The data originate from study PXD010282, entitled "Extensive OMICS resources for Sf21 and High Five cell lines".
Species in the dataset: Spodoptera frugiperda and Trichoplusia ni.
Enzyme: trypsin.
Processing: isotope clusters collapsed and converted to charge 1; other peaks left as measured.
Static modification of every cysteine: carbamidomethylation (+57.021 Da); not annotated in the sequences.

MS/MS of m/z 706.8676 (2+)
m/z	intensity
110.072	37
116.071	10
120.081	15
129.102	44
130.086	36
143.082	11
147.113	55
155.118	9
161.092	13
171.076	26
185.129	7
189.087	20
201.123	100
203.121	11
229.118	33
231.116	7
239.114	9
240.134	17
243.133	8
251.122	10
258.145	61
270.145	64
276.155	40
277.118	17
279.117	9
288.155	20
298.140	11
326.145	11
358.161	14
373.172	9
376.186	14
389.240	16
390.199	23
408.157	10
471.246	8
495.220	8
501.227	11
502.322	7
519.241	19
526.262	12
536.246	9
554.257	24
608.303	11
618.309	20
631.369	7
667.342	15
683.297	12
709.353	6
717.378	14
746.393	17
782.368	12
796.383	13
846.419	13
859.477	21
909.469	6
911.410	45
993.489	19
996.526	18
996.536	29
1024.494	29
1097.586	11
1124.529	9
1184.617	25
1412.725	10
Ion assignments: 201.123 a2, 258.145 y2-18, 147.113 y1, 911.410 b8, 129.102 y1-18, 276.155 y2, 110.072 immonium H, 130.086 y1-17, 229.118 b2, 1024.494 b9, 996.536 y8, 171.076 internal ST-18, 1184.617 y10, 554.257 b5, 859.477 y7, 189.087 internal ST, 288.155 a3, 746.393 y6, 389.240 y3, 667.342 b6, 358.161 internal IDE, 161.092 internal ST-28, 782.368 b7, 526.262 a5, 1097.586 y9, 326.145 internal STH, 298.140 b3-18, 1412.725 parent, 536.246 b5-18, 239.114 internal TH, 471.246 internal IDEI, 495.220 internal HIDE, 243.133 internal EI, 631.369 y5, 502.322 y4
Proposed peptides: {"DISTHIDEIIEK": "very high"}
Modified residues: none; Monoisotopic mass: 1411.7195 Da; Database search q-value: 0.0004; Precursor neutral mass: 1411.721 Da; Order taken from the database: D1-I2